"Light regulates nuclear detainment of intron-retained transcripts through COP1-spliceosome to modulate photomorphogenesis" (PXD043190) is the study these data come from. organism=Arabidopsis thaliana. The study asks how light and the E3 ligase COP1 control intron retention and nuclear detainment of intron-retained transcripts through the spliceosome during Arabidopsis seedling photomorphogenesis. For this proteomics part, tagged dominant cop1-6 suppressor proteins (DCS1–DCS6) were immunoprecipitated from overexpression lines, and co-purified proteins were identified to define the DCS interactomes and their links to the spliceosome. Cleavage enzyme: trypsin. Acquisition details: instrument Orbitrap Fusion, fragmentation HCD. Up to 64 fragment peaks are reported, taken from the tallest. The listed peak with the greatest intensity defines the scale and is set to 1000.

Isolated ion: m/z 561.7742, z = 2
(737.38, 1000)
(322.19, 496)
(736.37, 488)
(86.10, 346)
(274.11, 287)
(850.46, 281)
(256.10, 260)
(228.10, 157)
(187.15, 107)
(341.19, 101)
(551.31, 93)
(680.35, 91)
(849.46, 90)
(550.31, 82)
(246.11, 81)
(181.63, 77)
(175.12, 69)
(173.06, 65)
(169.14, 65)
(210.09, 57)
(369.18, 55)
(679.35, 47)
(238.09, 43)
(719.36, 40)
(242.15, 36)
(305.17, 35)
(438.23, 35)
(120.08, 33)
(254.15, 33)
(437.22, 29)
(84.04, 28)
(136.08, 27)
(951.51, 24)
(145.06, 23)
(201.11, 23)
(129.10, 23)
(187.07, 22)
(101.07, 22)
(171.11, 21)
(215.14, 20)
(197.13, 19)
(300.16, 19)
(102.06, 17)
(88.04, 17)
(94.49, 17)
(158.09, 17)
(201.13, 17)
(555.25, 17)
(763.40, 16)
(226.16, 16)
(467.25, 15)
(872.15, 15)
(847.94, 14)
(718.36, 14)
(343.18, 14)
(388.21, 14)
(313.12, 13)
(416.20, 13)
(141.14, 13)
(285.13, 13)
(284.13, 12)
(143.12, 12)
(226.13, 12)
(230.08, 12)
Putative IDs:
1. DGTIGELDFR	confident, 99%
PTMs: none
Formula: C48H75N13O18
Bonds covered: 8 of 9
Neutral mass: 1121.534 Da
Order not shown by the fragments: D1-G2
Fragment ions:
- immonium E-H2O, 84.04
- immonium L/I, 86.10
- a1, 88.04
- immonium E, 102.06
- immonium F, 120.08
- int IG-CO, 143.12
- a2, 145.06
- y1-NH3, 158.09
- int IG, 171.11
- b2, 173.06
- y1, 175.12
- int GE, 187.07
- int TI-CO, 187.15
- int TI-H2O, 197.13
- int TI, 215.14
- a3, 246.11
- b3-H2O, 256.10
- b3, 274.11
- int IGE, 300.16
- y2-NH3, 305.17
- y2, 322.19
- b4-H2O, 369.18
- y3, 437.22
- y4, 550.31
- b6-H2O, 555.25
- y5, 679.35
- y6-H2O, 718.36
- y6, 736.37
- y7, 849.46